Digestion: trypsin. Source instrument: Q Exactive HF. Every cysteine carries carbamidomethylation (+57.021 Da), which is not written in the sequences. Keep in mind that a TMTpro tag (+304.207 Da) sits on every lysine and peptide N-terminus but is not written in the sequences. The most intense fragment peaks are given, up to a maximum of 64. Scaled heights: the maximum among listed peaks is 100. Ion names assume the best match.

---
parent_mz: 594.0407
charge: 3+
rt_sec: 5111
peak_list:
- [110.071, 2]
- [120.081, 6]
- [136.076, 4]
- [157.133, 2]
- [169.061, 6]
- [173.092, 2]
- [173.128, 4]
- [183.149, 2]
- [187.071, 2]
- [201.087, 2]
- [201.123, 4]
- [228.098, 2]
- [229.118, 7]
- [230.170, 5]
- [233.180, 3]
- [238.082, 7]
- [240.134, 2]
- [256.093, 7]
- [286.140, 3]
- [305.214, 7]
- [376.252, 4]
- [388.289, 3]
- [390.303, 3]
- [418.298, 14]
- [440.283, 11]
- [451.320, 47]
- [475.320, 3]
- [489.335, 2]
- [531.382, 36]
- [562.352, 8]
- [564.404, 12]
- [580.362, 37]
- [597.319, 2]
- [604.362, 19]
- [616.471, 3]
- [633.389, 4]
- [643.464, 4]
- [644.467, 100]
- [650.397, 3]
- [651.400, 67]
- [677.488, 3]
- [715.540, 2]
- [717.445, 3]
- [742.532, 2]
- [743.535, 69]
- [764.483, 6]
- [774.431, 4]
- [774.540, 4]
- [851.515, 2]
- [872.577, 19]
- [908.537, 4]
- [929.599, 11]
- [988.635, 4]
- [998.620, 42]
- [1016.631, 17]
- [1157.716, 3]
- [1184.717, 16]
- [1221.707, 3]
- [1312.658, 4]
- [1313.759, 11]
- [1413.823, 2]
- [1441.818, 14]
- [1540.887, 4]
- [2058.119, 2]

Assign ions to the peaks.
451.320: y(1) +K; 580.362: y(2) +E; 651.400: y(3) +A; 764.483: y(4) +I; 851.515: y(5) +S; 908.537: y(6) +G; 418.298: b(1) +L; 531.382: b(2) +L; 644.467: b(3) +L; 743.535: b(4) +V; 872.577: b(5) +E; 929.599: b(6) +G; 1016.631: b(7) +S; 562.352: y(2)-H2O; 633.389: y(3)-H2O; 998.620: b(7)-H2O; 390.303: a(1); 616.471: a(3); 715.540: a(4); 988.635: a(7); 169.061: internal EG-H2O; 173.092: internal AE-CO; 173.128: internal SI-CO; 187.071: internal EG; 201.087: internal AE; 201.123: internal SI; 229.118: internal VE; 286.140: internal VEG; 305.214: tag ion

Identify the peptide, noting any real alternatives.
LLLVEGSIAEK (prob. 0.99)

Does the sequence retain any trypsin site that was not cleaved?
Missed cleavages: none.